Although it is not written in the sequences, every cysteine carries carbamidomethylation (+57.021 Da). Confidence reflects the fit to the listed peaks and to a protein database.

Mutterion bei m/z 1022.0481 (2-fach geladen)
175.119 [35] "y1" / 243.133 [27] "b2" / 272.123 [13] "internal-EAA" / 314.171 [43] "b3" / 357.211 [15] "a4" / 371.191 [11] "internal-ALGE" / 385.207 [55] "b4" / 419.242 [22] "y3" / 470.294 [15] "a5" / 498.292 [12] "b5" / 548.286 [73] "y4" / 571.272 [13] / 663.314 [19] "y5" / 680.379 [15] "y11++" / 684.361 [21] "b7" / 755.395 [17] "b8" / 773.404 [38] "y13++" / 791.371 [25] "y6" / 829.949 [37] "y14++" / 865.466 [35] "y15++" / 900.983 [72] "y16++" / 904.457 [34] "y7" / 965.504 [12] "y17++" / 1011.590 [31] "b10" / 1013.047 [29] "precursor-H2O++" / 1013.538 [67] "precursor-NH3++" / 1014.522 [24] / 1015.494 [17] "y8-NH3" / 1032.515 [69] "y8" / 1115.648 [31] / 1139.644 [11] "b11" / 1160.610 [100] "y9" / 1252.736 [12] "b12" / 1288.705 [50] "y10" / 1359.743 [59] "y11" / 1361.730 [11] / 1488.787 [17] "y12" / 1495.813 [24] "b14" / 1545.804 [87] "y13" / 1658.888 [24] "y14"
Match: LEAALGEAKKQLQDEMLR - 0.99
Mods: none
Theoretical neutral mass: 2042.0830 Da
Precursor mass error: -0.7 ppm
Share of listed intensity explained: 94%
Backbone bonds with an ion: 16 of 17
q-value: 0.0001
Protein: Prelamin-A/C (LMNA, P02545)
Position in protein: 172-189

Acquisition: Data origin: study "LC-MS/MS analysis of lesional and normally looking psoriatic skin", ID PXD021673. The sample comes from Homo sapiens. Experimental condition: material: healthy skin; clinical group: healthy volunteer. Proteins were digested with trypsin. The instrument was Q Exactive, and the fragmentation method was HCD.